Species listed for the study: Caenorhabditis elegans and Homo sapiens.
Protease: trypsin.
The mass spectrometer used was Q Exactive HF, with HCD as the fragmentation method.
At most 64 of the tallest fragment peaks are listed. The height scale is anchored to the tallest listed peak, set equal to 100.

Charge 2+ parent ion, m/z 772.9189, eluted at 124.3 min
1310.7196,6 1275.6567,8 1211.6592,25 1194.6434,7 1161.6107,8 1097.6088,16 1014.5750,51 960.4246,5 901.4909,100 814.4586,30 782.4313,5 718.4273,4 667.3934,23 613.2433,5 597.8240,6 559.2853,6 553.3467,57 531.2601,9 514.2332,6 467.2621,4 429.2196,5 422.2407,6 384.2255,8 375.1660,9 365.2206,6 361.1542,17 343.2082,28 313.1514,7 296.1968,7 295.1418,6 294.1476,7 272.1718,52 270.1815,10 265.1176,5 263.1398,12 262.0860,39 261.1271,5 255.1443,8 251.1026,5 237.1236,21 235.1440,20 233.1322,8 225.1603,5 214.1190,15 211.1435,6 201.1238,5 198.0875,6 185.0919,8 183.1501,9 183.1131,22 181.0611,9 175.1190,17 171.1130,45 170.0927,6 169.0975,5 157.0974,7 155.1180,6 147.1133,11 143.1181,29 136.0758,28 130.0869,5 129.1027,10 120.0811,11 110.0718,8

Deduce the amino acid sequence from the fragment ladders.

For the precursor at m/z 772.9189 in charge state 2+, the neutral mass is 1543.823 Da.

y ladder (C-terminus first), start = water + proton (19.018):
y1 175.1190: +156.1012 = R
y2 272.1718: +97.0528 = P
y3 343.2082: +71.0364 = A
y5 553.3467: +210.1385 = a gap that could be L/I + P
y6 667.3934: +114.0467 = N
y7 814.4586: +147.0652 = F
y8 901.4909: +87.0323 = S
y9 1014.5750: +113.0841 = L/I
y10 1161.6107: +147.0357 = M(+15.99)
y11 1275.6567: +114.0460 = N
Going from the last y ion to the whole peptide (MH+): 269.17 = a gap that could be L/I + R

b series, N-terminal end first, starting from the mass of a proton (1.007):
b2 171.1130: +170.1057 = a gap that could be A + V, or G + L/I
b3 270.1815: +99.0685 = V
b4 384.2255: +114.0440 = N
b5 531.2601: +147.0346 = M(+15.99)

From these steps alone: [170.1057 Da]VNM(+15.99)LSFN[210.1385 Da]APR. L = Leu or Ile.

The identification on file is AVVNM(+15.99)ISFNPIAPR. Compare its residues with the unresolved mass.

The gap of 170.1057 is AV, calculated 170.106.
The gap of 210.1385 is PI, calculated 210.137.
Total: 1543.818 Da calculated, 1543.823 Da from the precursor.

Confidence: 0.99
Assignments: 175.12: y1 | 272.17: y2 | 343.21: y3 | 553.35: y5 | 667.39: y6 | 814.46: y7 | 901.49: y8 | 1014.58: y9 | 1161.61: y10 | 1275.66: y11 | 171.11: b2 | 270.18: b3 | 384.23: b4 | 531.26: b5 | 255.14: y2-NH3 | 1097.61: y10-CH4SO | 1211.66: y11-CH4SO | 1310.72: y12-CH4SO | 467.26: b5-CH4SO | 514.23: b5-NH3 | 143.12: a2 | 169.10: AP internal | 183.11: IS-H2O internal | 183.15: PI-CO internal | 201.12: IS internal | 211.14: PI internal | 214.12: VN internal | 233.13: M(+15.99)I-CO internal | 261.13: M(+15.99)I internal | 262.09: NM(+15.99) internal | 361.15: VNM(+15.99) internal | 120.08: immonium F